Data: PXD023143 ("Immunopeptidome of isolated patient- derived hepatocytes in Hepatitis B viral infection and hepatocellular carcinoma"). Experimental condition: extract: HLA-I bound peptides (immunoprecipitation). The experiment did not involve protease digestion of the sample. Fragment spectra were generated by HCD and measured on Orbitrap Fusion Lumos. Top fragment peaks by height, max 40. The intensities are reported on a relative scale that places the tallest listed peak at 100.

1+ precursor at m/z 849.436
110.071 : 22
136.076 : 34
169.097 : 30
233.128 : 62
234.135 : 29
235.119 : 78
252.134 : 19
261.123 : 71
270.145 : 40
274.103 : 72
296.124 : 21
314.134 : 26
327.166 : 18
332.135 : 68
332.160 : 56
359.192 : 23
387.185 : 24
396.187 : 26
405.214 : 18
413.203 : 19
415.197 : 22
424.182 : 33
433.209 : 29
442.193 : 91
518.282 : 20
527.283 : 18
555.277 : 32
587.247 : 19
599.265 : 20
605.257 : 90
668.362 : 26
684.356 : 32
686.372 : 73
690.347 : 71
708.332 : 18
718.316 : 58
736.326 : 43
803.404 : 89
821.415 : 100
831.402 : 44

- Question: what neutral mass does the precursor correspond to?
  That works out to 848.429 Da: (m/z − 1.00728) × 1.

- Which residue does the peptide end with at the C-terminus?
  The residue is leucine or isoleucine (L/I).

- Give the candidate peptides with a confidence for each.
  YPATGDLL (99%)

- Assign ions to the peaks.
  136.076 imm(Y)
233.128 a2
252.134 PAT-18 internal
261.123 b2
270.145 PAT internal
274.103 TGD internal
327.166 PATG internal
332.160 b3
387.185 TGDL internal
405.214 a4
415.197 b4-18
433.209 b4
442.193 PATGD internal
518.282 y5
555.277 PATGDL internal
587.247 b6-18
605.257 b6
668.362 y7-18
686.372 y7

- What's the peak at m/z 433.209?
  For m/z 433.209, the assignment is b4: the first 4 residues (YPAT), charge 1+.

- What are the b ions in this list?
  b2, b3, b4 and b6.

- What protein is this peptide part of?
  Laminin subunit beta-1 (LAMB1, P07942), residues 36 to 43 (shared; other genes: 1).